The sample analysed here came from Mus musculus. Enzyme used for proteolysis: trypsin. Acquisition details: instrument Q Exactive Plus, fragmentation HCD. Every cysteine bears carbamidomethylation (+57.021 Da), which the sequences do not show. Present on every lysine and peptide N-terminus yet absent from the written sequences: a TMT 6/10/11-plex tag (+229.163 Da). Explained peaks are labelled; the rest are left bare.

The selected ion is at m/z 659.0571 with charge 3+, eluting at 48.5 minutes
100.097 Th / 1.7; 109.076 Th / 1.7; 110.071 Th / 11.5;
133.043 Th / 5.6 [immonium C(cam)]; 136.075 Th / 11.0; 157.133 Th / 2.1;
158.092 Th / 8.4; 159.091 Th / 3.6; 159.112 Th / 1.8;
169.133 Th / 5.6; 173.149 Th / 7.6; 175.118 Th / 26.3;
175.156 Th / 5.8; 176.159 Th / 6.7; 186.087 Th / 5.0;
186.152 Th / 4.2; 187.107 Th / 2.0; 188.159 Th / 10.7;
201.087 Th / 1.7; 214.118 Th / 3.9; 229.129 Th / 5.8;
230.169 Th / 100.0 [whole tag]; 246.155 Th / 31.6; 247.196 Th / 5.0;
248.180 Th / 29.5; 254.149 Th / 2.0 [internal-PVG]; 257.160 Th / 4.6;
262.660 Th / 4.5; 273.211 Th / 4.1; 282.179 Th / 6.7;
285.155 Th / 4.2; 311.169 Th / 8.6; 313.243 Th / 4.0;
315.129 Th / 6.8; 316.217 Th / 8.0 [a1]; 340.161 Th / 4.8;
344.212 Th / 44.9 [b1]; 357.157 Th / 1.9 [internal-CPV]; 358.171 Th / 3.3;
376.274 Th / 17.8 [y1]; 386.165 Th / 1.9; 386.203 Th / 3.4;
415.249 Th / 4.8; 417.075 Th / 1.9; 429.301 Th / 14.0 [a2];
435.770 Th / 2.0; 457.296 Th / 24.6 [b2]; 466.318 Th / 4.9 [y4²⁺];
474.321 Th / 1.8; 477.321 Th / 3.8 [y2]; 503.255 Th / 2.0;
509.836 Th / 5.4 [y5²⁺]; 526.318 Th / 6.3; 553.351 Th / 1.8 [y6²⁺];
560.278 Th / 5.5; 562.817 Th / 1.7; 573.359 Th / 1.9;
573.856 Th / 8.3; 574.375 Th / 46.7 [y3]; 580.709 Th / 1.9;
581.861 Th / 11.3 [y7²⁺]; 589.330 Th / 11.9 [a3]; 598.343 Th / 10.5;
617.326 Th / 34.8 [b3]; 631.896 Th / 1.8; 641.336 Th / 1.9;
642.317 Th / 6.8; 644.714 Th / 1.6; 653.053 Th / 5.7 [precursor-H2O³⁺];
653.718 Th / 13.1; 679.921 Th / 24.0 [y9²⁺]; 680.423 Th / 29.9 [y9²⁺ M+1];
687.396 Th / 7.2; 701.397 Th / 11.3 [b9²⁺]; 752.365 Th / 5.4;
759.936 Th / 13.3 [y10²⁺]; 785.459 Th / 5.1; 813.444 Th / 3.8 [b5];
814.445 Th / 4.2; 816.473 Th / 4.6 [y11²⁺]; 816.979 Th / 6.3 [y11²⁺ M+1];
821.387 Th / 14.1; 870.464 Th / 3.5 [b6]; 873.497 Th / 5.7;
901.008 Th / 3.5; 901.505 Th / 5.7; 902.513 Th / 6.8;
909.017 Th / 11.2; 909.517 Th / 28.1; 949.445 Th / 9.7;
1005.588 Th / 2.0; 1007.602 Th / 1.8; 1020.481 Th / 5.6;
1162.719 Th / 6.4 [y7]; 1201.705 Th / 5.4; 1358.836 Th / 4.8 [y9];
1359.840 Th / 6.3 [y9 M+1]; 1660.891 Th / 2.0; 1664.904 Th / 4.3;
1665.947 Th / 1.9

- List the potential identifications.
  NLCPVGSSKPTK
Assignment confidence: very high, 99%

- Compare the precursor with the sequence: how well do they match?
  theoretical_mz=659.0586; error=-2.3 ppm.